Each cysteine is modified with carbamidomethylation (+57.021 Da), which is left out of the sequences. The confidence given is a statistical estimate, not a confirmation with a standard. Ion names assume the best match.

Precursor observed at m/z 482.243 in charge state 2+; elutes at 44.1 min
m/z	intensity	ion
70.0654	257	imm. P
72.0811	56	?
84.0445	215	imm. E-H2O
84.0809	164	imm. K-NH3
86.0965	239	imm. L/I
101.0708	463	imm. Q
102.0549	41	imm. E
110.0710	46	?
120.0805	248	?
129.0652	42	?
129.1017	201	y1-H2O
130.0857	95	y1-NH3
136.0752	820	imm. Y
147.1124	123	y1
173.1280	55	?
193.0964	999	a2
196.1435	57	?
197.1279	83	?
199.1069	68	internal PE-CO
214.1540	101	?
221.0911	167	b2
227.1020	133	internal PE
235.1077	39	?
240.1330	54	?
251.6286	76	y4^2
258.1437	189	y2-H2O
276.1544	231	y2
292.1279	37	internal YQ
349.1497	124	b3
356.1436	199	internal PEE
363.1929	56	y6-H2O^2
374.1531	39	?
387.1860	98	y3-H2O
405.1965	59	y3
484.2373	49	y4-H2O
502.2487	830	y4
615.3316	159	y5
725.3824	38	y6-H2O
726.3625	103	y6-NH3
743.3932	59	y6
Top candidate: GYQIPEEK (prob. 0.99)
Formula: C43H66N10O15
Calculated mass: 962.4709 Da
Organism: Mytilus edulis
Observed mass: 962.471 Da

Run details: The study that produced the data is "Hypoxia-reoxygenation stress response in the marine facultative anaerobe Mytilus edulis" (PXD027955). The sample under study is from Mytilus edulis. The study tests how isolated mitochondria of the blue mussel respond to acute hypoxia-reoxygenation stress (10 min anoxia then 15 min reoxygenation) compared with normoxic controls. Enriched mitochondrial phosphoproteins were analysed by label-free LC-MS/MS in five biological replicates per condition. Recorded for this sample: material: digestive gland mitochondria; extract: phosphoprotein enrichment; treatment: normoxic control. Enzyme: trypsin. Note that the instrument was Q Exactive.